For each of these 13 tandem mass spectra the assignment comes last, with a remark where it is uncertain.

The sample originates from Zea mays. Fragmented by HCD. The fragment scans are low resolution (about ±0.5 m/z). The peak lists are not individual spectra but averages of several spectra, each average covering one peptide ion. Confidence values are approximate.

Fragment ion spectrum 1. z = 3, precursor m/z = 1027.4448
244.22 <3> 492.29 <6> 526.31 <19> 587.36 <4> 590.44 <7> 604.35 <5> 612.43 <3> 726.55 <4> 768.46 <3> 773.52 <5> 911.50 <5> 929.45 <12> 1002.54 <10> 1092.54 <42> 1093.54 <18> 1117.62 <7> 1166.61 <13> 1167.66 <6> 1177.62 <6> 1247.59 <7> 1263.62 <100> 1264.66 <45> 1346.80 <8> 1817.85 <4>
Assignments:
ion	m/z
y5	590.44
y11	1166.61
y12	1263.62
b8	929.45
b9	1092.54
b16	1817.85
y2-H2O	244.22
y7-H2O	773.52
b8-H2O	911.50
b9 M+1	1093.54
y11 M+1	1167.66
y12 M+1	1264.66
Candidates: {"KTEDEPNDYPQANDSLPSSSNNSVNDDK": "weak"}

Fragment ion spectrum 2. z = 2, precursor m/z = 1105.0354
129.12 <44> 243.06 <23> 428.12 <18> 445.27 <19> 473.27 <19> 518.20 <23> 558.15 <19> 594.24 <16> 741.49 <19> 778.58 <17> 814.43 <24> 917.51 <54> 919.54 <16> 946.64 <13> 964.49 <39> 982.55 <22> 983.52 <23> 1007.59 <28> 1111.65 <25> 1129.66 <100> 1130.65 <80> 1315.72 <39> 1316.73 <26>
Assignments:
ion	m/z
y4	518.20
y8	917.51
y10	1129.66
b8	814.43
y1-H2O	129.12
y10-H2O	1111.65
b9-NH3	964.49
b10-H3PO4	982.55
y10 M+1	1130.65
Candidates: {"KLSSTPAES(+79.97)VPDGQLTELEK": "very weak", "KLSST(+79.97)PAESVPDGQLTELEK": "very weak", "KLSS(+79.97)TPAESVPDGQLTELEK": "very weak", "KLS(+79.97)STPAESVPDGQLTELEK": "very weak"}
These differ only in where the modification sits.

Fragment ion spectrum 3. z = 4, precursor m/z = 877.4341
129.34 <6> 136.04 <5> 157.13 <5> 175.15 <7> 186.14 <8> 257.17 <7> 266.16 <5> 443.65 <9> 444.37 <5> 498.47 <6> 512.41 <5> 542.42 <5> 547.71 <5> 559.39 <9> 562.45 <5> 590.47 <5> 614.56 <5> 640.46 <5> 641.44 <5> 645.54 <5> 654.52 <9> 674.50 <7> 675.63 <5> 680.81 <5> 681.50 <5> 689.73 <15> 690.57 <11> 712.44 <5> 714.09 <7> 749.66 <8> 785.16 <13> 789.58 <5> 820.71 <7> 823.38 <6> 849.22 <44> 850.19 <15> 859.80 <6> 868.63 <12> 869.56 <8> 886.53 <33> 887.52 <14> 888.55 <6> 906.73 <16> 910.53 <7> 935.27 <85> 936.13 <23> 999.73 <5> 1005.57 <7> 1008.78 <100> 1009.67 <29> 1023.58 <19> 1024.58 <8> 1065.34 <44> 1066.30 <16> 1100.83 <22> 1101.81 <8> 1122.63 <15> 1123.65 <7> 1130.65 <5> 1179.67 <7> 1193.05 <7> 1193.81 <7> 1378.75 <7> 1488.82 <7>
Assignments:
ion	m/z
y1	175.15
y4	559.39
y5	674.50
y6	789.58
y7	886.53
y7²⁺	443.65
y13²⁺	714.09
y14²⁺	749.66
y15²⁺	785.16
y17²⁺	849.22
y18²⁺	906.73
y19²⁺	935.27
y20²⁺	1008.78
y21²⁺	1065.34
y22²⁺	1100.83
y24²⁺	1193.05
b4²⁺	186.14
b8	823.38
b9	910.53
b10	1023.58
b10²⁺	512.41
b11	1122.63
b12	1179.67
b12²⁺	590.47
b13²⁺	654.52
b14	1378.75
b14²⁺	689.73
y1-H2O	157.13
y4-NH3	542.42
y7-H2O	868.63
y20-H2O²⁺	999.73
y7-H2O M+1	869.56
y7 M+1	887.52
b10 M+1	1024.58
b11 M+1	1123.65
Candidates: {"GPSESHLDSLVGQALFGDGAAAVVVGADPDDRVER": "very strong"}
Mods: none | Molecular formula: C149H236N44O54 | Matched intensity: 71% | Protein: Chalcone synthase C2 (C2, P24825)

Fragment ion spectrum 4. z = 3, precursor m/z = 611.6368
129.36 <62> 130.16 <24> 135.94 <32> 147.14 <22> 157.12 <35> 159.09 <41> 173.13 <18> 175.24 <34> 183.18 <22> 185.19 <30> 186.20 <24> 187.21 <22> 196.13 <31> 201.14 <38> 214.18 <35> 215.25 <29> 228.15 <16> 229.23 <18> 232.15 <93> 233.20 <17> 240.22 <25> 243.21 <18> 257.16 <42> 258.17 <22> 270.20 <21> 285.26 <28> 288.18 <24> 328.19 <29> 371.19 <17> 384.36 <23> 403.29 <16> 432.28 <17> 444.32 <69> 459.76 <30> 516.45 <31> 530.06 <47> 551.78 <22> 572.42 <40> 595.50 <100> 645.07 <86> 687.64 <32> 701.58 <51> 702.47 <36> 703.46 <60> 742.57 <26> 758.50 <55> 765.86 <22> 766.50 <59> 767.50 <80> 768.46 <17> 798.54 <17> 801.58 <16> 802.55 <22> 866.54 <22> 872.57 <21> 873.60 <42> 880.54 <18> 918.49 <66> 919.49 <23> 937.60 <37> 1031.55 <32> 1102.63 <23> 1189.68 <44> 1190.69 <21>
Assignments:
ion	m/z
y1	175.24
y4	444.32
y5	572.42
y6	758.50
y7	918.49
y7²⁺	459.76
y8	1031.55
y8²⁺	516.45
y9	1102.63
y9²⁺	551.78
y10	1189.68
y10²⁺	595.50
y11²⁺	645.07
y12²⁺	701.58
y13²⁺	765.86
b5	432.28
b9	802.55
y1-H2O	157.12
b4-H2O	285.26
y2-H2O or b3-H2O	214.18
b3 or y2	232.15
b15²⁺ or y14²⁺	801.58
imm. W	159.09
y7 M+1	919.49
y10 M+1	1190.69
Candidates: {"GSSAELVSALC(+57.02)WKPDGR": "very strong"}
Mods: carbamidomethylation on C11 | Molecular formula: C78H125N23O26S | Matched intensity: 47%

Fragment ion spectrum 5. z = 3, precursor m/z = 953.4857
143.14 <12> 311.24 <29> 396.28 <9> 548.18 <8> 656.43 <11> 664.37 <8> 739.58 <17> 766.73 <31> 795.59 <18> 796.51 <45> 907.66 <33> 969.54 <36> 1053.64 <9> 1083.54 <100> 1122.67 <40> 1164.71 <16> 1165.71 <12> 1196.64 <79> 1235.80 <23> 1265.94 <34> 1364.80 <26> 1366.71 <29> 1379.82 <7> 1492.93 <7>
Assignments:
ion	m/z
y7	796.51
y10	1083.54
y11	1196.64
y13	1366.71
y23²⁺	1265.94
b11	1122.67
b12	1235.80
b13	1364.80
b14	1492.93
b4-H2O	311.24
b15-H2O²⁺	766.73
a2	143.14
Candidates: {"IGGTPAVIHYLLEQGLLDGDC(+57.02)MTVTGK": "strong"}
Mods: carbamidomethylation on C21 | Molecular formula: C125H204N32O40S2 | Matched intensity: 71%

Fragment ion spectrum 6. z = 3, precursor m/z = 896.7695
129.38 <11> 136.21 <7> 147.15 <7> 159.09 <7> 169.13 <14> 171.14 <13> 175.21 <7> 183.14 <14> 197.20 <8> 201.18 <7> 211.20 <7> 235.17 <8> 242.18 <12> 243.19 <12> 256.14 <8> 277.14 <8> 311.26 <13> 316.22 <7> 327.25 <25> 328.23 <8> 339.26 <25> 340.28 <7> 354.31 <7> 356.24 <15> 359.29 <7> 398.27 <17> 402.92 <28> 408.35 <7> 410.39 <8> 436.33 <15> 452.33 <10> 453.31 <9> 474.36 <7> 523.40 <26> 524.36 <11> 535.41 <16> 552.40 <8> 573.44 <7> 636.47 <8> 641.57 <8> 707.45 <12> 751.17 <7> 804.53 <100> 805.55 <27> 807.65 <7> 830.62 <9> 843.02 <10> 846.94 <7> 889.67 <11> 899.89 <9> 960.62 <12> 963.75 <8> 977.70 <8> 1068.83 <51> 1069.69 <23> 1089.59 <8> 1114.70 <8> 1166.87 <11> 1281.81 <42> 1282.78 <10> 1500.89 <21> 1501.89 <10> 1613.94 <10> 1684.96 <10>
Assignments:
ion	m/z
y1	175.21
y4	523.40
y6	707.45
y6²⁺	354.31
y7	804.53
y7²⁺	402.92
y8²⁺	452.33
y9	960.62
y10	1089.59
y15	1684.96
y15²⁺	843.02
b2	235.17
b10²⁺	552.40
y3-H2O	408.35
b3-H2O	316.22
y4 M+1	524.36
y7 M+1	805.55
Candidates: {"FSVEDLEIAVSDFFEGVPPSPHNR": "strong"}
Mods: none | Molecular formula: C122H178N30O39 | Matched intensity: 34%

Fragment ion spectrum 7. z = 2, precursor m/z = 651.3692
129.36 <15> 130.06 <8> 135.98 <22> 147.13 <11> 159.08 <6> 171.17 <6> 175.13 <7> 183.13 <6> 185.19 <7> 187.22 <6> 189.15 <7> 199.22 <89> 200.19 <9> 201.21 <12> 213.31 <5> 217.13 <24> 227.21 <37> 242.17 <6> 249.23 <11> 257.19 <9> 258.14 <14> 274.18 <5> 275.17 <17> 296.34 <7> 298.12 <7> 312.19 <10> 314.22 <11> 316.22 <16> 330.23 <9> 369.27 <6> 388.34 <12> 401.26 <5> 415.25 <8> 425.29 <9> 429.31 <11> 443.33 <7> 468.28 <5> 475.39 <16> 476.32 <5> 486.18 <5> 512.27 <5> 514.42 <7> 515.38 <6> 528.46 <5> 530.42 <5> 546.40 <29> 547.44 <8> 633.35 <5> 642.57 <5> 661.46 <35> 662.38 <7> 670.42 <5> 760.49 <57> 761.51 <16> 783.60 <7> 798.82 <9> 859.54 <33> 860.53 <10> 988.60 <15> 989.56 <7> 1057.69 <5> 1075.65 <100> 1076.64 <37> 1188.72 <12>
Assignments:
ion	m/z
y1	147.13
y2	275.17
y3	388.34
y4	475.39
y5	546.40
y6	661.46
y7	760.49
y8	859.54
y9	988.60
y10	1075.65
y11	1188.72
b2	227.21
b3	314.22
b4	443.33
y1-NH3	130.06
y2-H2O	257.19
y2-NH3	258.14
y5-H2O	528.46
y10-H2O	1057.69
b3-H2O	296.34
b4-H2O	425.29
a2	199.22
a4	415.25
a5	514.42
precursor-H2O²⁺	642.57
y4 M+1	476.32
y5 M+1	547.44
y6 M+1	662.38
y7 M+1	761.51
y8 M+1	860.53
y9 M+1	989.56
y10 M+1	1076.64
Candidates: {"ILSEVVDASIQK": "very strong"}
Mods: none | Molecular formula: C57H100N14O20 | Matched intensity: 71%

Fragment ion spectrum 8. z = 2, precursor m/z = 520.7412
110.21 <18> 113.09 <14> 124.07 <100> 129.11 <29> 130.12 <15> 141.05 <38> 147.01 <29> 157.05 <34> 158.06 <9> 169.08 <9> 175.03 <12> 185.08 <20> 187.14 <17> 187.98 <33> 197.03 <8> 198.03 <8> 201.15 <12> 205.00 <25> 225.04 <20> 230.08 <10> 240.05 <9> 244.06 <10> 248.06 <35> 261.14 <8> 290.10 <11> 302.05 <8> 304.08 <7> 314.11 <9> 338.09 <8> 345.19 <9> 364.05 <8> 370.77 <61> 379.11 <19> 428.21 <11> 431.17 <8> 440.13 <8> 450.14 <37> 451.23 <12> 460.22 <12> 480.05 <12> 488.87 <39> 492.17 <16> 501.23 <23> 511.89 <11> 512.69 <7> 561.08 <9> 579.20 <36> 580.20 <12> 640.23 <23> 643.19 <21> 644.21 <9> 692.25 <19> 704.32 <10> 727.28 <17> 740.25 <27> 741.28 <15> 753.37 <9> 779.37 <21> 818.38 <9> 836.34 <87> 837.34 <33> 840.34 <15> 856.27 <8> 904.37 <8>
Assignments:
ion	m/z
y1	147.01
y2	248.06
y3	379.11
y4	450.14
y5	579.20
y5²⁺	290.10
y6	692.25
y7	779.37
y8	836.34
y9²⁺	492.17
b2	205.00
y1-H2O	129.11
y2-H2O	230.08
b3-H2O	244.06
precursor-H2O²⁺	511.89
y4 M+1	451.23
y5 M+1	580.20
y8 M+1	837.34
Candidates: {"GM(+15.99)GSLEAMTK": "very strong"}
Mods: oxidation on M2 | Molecular formula: C41H73N11O16S2 | Matched intensity: 36%

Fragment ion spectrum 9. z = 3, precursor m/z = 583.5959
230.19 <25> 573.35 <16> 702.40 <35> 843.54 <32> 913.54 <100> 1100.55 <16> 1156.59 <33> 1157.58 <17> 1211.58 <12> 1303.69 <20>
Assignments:
ion	m/z
y8	913.54
y10	1156.59
y11 or b11	1303.69
y10 M+1	1157.58
Candidates: {"GMQEFDQAMQHLEGK": "weak"}

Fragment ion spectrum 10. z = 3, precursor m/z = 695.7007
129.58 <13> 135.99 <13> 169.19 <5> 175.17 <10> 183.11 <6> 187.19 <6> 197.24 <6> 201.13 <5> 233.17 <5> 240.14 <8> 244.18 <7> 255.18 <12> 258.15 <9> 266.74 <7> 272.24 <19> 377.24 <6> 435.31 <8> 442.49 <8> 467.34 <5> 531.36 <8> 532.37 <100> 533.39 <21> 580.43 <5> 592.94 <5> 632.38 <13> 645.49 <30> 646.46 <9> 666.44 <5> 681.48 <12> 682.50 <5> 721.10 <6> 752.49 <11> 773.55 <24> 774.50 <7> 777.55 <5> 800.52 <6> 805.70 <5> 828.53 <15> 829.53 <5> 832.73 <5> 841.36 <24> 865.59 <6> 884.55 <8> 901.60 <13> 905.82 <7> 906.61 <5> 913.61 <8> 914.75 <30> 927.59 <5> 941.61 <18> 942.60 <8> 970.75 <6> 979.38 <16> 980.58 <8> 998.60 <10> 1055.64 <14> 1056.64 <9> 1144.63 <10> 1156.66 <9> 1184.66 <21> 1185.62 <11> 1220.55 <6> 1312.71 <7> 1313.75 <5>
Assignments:
ion	m/z
y1	175.17
y2	272.24
y3	435.31
y4	532.37
y4²⁺	266.74
y5	645.49
y6	773.55
y7	901.60
y10	1144.63
y14²⁺	805.70
y15²⁺	841.36
y16²⁺	914.75
y17²⁺	979.38
b3	258.15
b3²⁺	129.58
b6	632.38
b8	828.53
b9	941.61
b10	998.60
b11	1055.64
b12	1184.66
b12²⁺	592.94
b13	1312.71
b14²⁺	721.10
b15²⁺	777.55
y2-NH3	255.18
y7-NH3	884.55
b3-H2O	240.14
a4	377.24
a8	800.52
y4 M+1	533.39
y5 M+1	646.46
y6 M+1	774.50
b8 M+1	829.53
b9 M+1	942.60
b11 M+1	1056.64
b12 M+1	1185.62
b13 M+1	1313.75
Candidates: {"GAEFARPVLGGEQQLPYPR": "very strong"}
Mods: none | Molecular formula: C94H145N27O27 | Matched intensity: 75%

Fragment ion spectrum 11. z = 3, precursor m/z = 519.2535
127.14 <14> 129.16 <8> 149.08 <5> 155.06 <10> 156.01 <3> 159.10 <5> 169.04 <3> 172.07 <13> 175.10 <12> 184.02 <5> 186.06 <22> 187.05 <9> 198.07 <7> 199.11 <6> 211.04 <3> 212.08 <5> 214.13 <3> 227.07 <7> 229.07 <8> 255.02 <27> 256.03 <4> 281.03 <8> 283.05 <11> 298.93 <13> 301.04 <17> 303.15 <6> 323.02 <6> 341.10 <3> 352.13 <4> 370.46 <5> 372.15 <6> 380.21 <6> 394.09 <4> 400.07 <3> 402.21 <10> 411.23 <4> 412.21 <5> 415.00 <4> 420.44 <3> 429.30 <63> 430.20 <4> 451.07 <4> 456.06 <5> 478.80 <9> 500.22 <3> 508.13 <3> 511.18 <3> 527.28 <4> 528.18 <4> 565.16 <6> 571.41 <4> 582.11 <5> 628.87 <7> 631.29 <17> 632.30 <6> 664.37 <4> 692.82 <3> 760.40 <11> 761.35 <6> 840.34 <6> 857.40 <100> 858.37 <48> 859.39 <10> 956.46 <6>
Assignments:
ion	m/z
y1	175.10
y2	303.15
y3	402.21
y5	631.29
y6	760.40
y7	857.40
y7²⁺	429.30
y8	956.46
y8²⁺	478.80
y10²⁺	571.41
y11²⁺	628.87
y12²⁺	664.37
y13²⁺	692.82
b2	172.07
b3	229.07
b7²⁺	301.04
b2-NH3	155.06
b3-H2O	211.04
b3-NH3	212.08
b4-NH3	283.05
y5 M+1	632.30
y6 M+1	761.35
y7 M+1	858.37
Candidates: {"GNGADANVPENDVKR": "very strong"}
Mods: none | Molecular formula: C62H102N22O25 | Matched intensity: 59%

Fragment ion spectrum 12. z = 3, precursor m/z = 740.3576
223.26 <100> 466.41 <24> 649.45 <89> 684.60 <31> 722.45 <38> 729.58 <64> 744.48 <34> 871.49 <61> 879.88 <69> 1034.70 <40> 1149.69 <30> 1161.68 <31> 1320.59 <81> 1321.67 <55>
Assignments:
ion	m/z
y7	871.49
y11	1320.59
y12²⁺	729.58
y15²⁺	879.88
b6	649.45
b7-H2O	744.48
a2	223.26
y11 M+1	1321.67
Candidates: {"IHPLTSIHC(+57.02)TSTYNSSLC(+57.02)K": "strong"}
Mods: carbamidomethylation on C9 and carbamidomethylation on C18 | Molecular formula: C94H151N27O31S2 | Matched intensity: 74%

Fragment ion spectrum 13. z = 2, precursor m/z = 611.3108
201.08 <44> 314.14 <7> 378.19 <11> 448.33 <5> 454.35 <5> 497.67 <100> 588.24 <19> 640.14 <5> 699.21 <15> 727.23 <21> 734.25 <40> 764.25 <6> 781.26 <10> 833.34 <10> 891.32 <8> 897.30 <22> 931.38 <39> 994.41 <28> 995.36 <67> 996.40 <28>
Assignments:
ion	m/z
y9	995.36
b3	314.14
y4-H2O	448.33
y8-NH3	891.32
y9 M+1	996.40
Candidates: {"ILSQQGEM(+15.99)ATK": "weak"}